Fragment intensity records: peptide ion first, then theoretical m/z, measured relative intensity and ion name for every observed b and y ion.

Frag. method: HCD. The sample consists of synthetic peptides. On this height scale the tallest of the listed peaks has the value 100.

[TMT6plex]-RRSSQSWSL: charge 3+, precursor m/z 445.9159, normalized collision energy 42
132.102 <100> = y1
219.134 <42> = y2
271.690 <9> = b2++
315.206 <5> = b3++
358.722 <32> = b4++
386.271 <9> = b1
422.751 <44> = b5++
466.267 <44> = b6++
559.307 <9> = b7++
602.823 <1> = b8++
716.436 <1> = b4
844.495 <3> = b5
931.527 <5> = b6

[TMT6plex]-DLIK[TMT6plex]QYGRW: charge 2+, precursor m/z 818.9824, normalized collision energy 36
345.197 <62> = b1
458.281 <34> = b2
464.815 <11> = b4++
528.845 <8> = b5++
571.365 <25> = b3
581.283 <14> = y4
638.887 <13> = b7++
646.887 <100> = y8++
709.342 <11> = y5
716.937 <46> = b8++
1056.682 <15> = b5
1066.599 <27> = y6
1179.684 <19> = y7
1292.768 <63> = y8

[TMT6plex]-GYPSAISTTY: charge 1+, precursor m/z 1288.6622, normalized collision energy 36
182.081 <1> = y1
283.129 <2> = y2
287.192 <67> = b1
450.255 <100> = b2
547.308 <8> = b3
634.340 <68> = b4
705.377 <78> = b5
818.461 <26> = b6
839.415 <2> = y8
905.493 <19> = b7
1006.541 <4> = b8
1107.588 <2> = b9

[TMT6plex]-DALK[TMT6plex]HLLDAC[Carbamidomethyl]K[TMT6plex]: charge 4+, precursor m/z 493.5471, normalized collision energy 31
268.657 <7> = y2++
304.175 <3> = y3++
341.883 <54> = b5+++
345.197 <3> = b1
376.276 <21> = y1
379.578 <35> = b6+++
416.234 <2> = b2
417.273 <15> = b7+++
418.231 <1> = y5++
443.792 <53> = b4++
455.615 <56> = b8+++
479.294 <9> = b9+++
512.321 <100> = b5++
529.318 <1> = b3
532.638 <1> = b10+++
536.306 <28> = y2
568.863 <20> = b6++
607.344 <29> = y3
625.405 <4> = b7++
682.919 <12> = b8++
718.437 <5> = b9++
722.370 <55> = y4
835.455 <20> = y5
948.539 <2> = y6

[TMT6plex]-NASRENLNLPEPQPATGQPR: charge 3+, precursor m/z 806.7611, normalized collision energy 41
175.119 <16> = y1
272.172 <25> = y2
329.695 <5> = b4++
363.698 <4> = y7++
394.217 <9> = b5++
400.230 <4> = y3
415.250 <13> = b2
451.238 <17> = b6++
457.252 <13> = y4
476.254 <1> = y9++
502.282 <13> = b3
507.780 <11> = b7++
558.299 <15> = y5
564.802 <99> = b8++
621.344 <29> = b9++
629.337 <14> = y6
658.383 <4> = b4
669.870 <11> = b10++
726.389 <100> = y7
734.391 <29> = b11++
782.918 <4> = b12++
787.426 <5> = b5
846.947 <8> = b13++
854.448 <8> = y8
901.469 <6> = b6
951.501 <87> = y9
1014.553 <4> = b7
1038.035 <2> = y19++
1080.543 <10> = y10
1122.582 <3> = b19++
1128.596 <27> = b8
1177.596 <41> = y11
1241.680 <7> = b9
1290.680 <5> = y12
1404.723 <3> = y13
1467.775 <5> = b11

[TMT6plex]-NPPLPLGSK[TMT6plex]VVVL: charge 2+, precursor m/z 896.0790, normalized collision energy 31
231.170 <1> = y2
344.213 <79> = b1
441.266 <11> = b2
538.319 <1> = b3
570.881 <2> = y9++
651.403 <21> = b4
675.950 <2> = y11++
681.929 <14> = b9++
724.476 <100> = y12++
731.463 <32> = b10++
780.997 <58> = b11++
786.565 <2> = y5
830.532 <50> = b12++
861.540 <3> = b6
873.597 <3> = y6
930.619 <6> = y7
1043.703 <1> = y8
1140.755 <23> = y9
1253.839 <2> = y10
1350.892 <7> = y11
1447.945 <27> = y12

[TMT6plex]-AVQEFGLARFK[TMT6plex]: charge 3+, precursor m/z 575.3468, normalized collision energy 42
301.207 <91> = b1
340.226 <4> = y3++
375.745 <5> = y4++
376.276 <67> = y1
400.276 <79> = b2
432.287 <4> = y5++
460.798 <5> = y6++
523.344 <87> = y2
528.334 <77> = b3
534.332 <41> = y7++
598.853 <7> = y8++
601.348 <13> = b9++
657.377 <100> = b4
662.882 <20> = y9++
674.882 <2> = b10++
679.445 <3> = y3
712.417 <21> = y10++
750.482 <5> = y4
804.445 <20> = b5
861.467 <51> = b6
920.588 <8> = y6
974.551 <9> = b7
1045.588 <6> = b8
1067.656 <8> = y7
1196.699 <10> = y8
1324.757 <5> = y9

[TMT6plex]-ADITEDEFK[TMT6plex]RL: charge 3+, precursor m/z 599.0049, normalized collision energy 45
132.102 <1> = y1
288.203 <7> = y2
301.207 <19> = b1
396.768 <6> = y4++
416.234 <100> = b2
461.290 <21> = y5++
518.803 <4> = y6++
529.318 <28> = b3
583.324 <1> = y7++
630.366 <14> = b4
633.848 <8> = y8++
690.390 <4> = y9++
754.406 <3> = b9++
759.409 <8> = b5
792.529 <2> = y4
874.436 <21> = b6
921.572 <3> = y5
1003.478 <6> = b7
1036.599 <2> = y6
1150.547 <2> = b8
1165.641 <2> = y7
1266.689 <3> = y8

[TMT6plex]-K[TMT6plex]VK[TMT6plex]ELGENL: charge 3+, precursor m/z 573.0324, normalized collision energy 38
132.102 <50> = y1
246.145 <55> = y2
294.218 <50> = b1++
343.752 <25> = b2++
522.381 <40> = b3++
586.902 <80> = b4++
643.444 <40> = b5++
671.955 <45> = b6++
686.497 <5> = b2
736.476 <100> = b7++
793.498 <70> = b8++
1031.593 <10> = y7
1130.662 <10> = y8

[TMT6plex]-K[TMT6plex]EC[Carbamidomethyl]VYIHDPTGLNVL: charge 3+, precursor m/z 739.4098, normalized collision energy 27
132.102 <3> = y1
231.170 <13> = y2
345.213 <3> = y3
358.739 <5> = b2++
438.754 <3> = b3++
483.256 <13> = y9++
488.289 <5> = b4++
569.820 <13> = b5++
626.362 <26> = b6++
694.892 <31> = b7++
713.419 <13> = y7
752.405 <100> = b8++
851.455 <5> = b10++
879.966 <8> = b11++
936.508 <13> = b12++
993.530 <13> = b13++
1251.717 <3> = b6